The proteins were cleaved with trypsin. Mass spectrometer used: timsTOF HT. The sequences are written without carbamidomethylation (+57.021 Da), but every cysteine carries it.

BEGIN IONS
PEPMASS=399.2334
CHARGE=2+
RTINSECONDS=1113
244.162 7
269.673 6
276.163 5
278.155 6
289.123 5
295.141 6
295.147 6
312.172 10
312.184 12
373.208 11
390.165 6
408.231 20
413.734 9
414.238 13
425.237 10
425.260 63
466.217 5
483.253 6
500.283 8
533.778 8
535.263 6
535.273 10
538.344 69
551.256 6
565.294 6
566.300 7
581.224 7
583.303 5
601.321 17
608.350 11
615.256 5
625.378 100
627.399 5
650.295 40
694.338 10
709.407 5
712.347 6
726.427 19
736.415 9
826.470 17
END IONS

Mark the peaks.
269.67 [y4 2+] | 295.15 [y2-NH3] | 312.18 [y2] | 373.21 [b4] | 408.23 [y3-NH3] | 425.26 [y3] | 538.34 [y4] | 608.35 [y5-NH3] | 625.38 [y5] | 709.41 [y6-NH3] | 726.43 [y6]

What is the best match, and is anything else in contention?
ATSILHR
Confidence in the match: 0.99

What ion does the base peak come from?
The ion observed at m/z 625.378 is y5. It represents the last 5 residues (SILHR), charge 1+.

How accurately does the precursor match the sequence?
Using the theoretical m/z of 399.2350, one obtains an error of -4.1 ppm.